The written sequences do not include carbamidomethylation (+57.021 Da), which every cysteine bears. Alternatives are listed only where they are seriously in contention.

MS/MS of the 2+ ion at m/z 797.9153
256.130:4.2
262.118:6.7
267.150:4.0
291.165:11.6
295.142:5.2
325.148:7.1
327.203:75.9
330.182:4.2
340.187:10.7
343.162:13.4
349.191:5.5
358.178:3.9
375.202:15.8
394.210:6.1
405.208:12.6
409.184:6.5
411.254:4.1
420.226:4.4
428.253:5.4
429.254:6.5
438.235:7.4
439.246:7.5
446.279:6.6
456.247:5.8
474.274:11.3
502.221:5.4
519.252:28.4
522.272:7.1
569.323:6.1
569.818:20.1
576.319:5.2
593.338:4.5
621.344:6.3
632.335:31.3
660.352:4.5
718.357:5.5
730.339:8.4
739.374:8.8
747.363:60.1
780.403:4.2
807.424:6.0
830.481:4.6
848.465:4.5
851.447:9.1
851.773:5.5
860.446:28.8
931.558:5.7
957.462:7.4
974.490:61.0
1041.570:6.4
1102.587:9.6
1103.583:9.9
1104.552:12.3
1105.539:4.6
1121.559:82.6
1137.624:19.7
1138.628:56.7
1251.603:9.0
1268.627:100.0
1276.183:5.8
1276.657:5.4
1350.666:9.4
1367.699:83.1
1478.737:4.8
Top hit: VQVFFNIDLNNSGK 0.99
PTMs: none
Calculated monoisotopic mass: 1593.8151 Da
Precursor error: +0.6 ppm
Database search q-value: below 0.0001
Species: Myxococcus xanthus
Order not shown by the fragments: V1-Q2, S12-K14
Identified fragments: 262.12 -> internal-FN, 267.15 -> internal-FF-CO, 291.17 -> y3+, 295.14 -> internal-FF, 327.20 -> b3+, 343.16 -> internal-NID, 375.20 -> internal-QVF, 394.21 -> internal-VFF, 405.21 -> y4+, 409.18 -> internal-FFN, 446.28 -> a4+, 456.25 -> internal-NIDL, 474.27 -> b4+, 502.22 -> y5-NH3+, 519.25 -> y5+, 522.27 -> internal-QVFF, 621.34 -> b5+, 632.34 -> y6+, 718.36 -> b6-NH3+, 730.34 -> y7-NH3+, 739.37 -> y13-H2O++, 747.36 -> y7+, 848.47 -> b7+, 860.45 -> y8+, 957.46 -> y9-NH3+, 974.49 -> y9+, 1121.56 -> y10+, 1251.60 -> y11-NH3+, 1268.63 -> y11+, 1350.67 -> y12-NH3+, 1367.70 -> y12+, 1478.74 -> y13-NH3+

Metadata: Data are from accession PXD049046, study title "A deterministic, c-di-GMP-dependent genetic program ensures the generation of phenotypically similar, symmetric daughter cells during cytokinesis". The origin of the sample is Myxococcus xanthus. Sample details: material: cells; treatment: biotin 100 µM and cephalexin 35 µg/ml; time: 4 h; medium: 1% CTT liquid medium; extract: streptavidin enrichment of biotinylated proteins, on-bead tryptic digest. Proteins were subjected to digestion with trypsin. Acquisition: HCD on Orbitrap Exploris 480.